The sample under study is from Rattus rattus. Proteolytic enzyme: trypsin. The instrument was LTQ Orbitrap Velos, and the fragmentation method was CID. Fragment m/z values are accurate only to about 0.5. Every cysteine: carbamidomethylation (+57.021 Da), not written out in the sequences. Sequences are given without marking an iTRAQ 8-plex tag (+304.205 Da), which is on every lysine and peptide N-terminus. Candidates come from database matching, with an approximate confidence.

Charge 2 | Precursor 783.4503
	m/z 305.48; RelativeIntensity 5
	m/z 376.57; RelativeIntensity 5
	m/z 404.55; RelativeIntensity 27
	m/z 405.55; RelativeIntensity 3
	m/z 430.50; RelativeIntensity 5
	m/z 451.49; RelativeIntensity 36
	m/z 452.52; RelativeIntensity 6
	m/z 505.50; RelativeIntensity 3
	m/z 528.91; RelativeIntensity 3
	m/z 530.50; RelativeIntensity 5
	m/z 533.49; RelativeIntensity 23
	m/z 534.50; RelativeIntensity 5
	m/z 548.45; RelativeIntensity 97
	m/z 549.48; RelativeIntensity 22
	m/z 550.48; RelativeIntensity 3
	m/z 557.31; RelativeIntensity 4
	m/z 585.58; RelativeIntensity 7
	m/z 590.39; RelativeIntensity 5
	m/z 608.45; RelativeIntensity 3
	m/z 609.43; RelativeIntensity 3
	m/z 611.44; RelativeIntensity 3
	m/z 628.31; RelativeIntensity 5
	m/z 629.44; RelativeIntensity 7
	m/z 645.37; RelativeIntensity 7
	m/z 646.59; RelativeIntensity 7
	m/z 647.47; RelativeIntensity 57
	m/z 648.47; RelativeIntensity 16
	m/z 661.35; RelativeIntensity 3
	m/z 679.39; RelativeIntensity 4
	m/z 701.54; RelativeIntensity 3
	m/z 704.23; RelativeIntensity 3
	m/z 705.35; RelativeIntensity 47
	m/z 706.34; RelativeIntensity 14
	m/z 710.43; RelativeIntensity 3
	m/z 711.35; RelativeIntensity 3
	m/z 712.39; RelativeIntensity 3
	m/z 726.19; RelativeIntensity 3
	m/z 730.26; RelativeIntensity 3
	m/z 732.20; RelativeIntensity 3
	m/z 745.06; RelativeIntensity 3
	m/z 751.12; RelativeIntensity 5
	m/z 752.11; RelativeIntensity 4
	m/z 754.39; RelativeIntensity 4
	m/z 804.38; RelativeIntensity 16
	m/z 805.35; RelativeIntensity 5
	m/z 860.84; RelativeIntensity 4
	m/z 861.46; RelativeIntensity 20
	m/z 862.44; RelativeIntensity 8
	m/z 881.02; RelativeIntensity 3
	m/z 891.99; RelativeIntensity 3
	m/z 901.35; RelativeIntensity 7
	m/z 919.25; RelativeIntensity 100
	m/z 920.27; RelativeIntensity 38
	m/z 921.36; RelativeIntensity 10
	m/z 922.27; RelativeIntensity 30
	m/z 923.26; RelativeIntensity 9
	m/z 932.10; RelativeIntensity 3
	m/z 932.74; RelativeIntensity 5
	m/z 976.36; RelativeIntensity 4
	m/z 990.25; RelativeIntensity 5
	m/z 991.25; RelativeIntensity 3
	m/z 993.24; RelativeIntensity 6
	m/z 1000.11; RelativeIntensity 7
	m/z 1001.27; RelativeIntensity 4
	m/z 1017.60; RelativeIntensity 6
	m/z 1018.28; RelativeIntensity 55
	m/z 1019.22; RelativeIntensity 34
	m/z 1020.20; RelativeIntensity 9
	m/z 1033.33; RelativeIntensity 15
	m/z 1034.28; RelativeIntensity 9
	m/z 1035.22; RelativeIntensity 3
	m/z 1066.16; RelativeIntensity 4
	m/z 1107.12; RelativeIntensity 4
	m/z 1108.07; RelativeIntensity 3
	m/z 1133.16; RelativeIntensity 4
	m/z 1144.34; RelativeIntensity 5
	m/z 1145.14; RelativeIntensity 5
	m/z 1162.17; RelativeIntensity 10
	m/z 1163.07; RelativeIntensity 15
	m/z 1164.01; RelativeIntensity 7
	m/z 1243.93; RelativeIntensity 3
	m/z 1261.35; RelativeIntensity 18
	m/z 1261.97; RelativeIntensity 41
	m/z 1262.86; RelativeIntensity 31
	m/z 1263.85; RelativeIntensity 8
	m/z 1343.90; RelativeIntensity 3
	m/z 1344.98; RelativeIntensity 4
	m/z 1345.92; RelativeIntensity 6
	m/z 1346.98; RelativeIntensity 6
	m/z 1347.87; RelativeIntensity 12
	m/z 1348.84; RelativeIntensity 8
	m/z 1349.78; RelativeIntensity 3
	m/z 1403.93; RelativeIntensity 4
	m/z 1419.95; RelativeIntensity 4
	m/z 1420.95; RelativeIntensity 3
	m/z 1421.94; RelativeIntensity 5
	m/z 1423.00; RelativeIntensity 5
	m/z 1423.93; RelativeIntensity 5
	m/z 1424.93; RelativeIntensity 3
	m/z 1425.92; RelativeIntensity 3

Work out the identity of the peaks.
| m/z | ion |
|---|---|
| 451.49 | y1 |
| 548.45 | y2 |
| 647.47 | y3 |
| 861.46 | y5 |
| 1033.33 | y7 |
| 404.55 | b1 |
| 533.49 | b2 |
| 590.39 | b3 |
| 705.35 | b4 |
| 804.38 | b5 |
| 919.25 | b6 |
| 1018.28 | b7 |
| 629.44 | y3-H2O |
| 901.35 | b6-H2O |
| 405.55 | b1 13C |
| 452.52 | y1 13C |
| 534.50 | b2 13C |
| 549.48 | y2 13C |
| 648.47 | y3 13C |
| 706.34 | b4 13C |
| 805.35 | b5 13C |
| 862.44 | y5 13C |
| 920.27 | b6 13C |
| 1019.22 | b7 13C |
| 1034.28 | y7 13C |

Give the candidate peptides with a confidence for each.
VEGDVDVPK
Conf.: 99%

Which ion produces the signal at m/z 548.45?
m/z 548.45 represents y2, namely the last 2 residues (PK), charge 1+.

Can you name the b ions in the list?
b1, b2, b3, b4, b5, b6 and b7.

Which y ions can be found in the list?
y1, y2, y3, y5 and y7.